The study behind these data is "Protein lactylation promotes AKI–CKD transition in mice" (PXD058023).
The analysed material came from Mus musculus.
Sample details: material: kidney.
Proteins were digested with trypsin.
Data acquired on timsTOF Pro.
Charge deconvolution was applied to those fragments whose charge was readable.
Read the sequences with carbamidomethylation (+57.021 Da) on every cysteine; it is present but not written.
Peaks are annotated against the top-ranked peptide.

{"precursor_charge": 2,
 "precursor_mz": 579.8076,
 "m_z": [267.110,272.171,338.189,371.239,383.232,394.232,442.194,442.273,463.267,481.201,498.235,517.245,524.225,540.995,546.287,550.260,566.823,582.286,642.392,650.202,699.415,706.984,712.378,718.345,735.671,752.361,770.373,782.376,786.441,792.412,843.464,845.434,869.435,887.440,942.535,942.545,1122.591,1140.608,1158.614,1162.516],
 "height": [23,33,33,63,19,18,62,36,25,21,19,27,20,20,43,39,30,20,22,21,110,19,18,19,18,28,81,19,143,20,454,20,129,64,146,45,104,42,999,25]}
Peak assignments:
272.171 y2+ +PR
371.239 y3+ +V
442.273 y4+ +A
642.392 y5+ +K[+72.0211]
699.415 y6+ +G
786.441 y7+ +S
843.464 y8+ +G
942.535 y9+ +V
887.440 b9+
442.194 b5-H2O+
770.373 b8-H2O+
869.435 b9-H2O+
1158.614 precursor+
Possible sequences:
#1 ESVGSGK[+72.0211]AVPR - 90%
Modified residues: lactylation on K7
Error: -2.9 ppm
Matched intensity: 76%
Backbone bonds with an ion: 8 of 10
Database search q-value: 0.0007